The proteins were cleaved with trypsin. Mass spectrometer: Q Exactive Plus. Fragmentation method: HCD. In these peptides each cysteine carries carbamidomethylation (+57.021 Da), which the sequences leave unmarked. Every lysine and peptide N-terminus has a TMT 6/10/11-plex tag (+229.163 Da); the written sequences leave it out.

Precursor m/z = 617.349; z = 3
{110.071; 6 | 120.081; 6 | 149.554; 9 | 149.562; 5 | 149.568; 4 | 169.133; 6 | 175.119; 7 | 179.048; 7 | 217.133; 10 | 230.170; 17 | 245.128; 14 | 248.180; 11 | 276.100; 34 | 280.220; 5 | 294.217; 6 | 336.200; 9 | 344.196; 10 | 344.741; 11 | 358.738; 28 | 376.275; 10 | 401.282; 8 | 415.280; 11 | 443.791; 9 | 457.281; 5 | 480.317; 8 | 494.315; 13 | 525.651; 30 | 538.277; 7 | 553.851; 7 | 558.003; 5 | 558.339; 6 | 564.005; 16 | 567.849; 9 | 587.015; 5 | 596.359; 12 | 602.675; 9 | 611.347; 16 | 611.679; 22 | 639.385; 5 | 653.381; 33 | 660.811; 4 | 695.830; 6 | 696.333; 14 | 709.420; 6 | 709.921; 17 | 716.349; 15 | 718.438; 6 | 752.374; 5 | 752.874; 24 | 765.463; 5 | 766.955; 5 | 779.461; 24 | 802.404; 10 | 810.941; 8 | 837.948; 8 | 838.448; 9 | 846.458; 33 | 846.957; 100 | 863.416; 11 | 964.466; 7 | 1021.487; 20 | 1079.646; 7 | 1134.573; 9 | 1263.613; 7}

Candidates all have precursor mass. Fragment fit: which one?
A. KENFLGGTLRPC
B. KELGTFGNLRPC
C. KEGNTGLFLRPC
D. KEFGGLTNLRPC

Answer: B, KELGTFGNLRPC. Per candidate, the matched b and y ions number 8 for A, 17 for B, 8 for C and 9 for D.

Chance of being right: 99%
Peaks accounted for: 179.048 is y1, 276.100 is y2, 716.349 is y6, 863.416 is y7, 964.466 is y8, 1021.487 is y9, 1134.573 is y10, 1263.613 is y11, 294.217 is b1^2+, 358.738 is b2^2+, 415.280 is b3^2+, 443.791 is b4^2+, 494.315 is b5^2+, 567.849 is b6^2+, 596.359 is b7^2+, 653.381 is b8^2+, 709.921 is b9^2+, 779.461 is b10-NH3^2+, 611.347 is p-H2O^3+, 611.679 is p-NH3^3+, 120.081 is imm(F), 230.170 is whole tag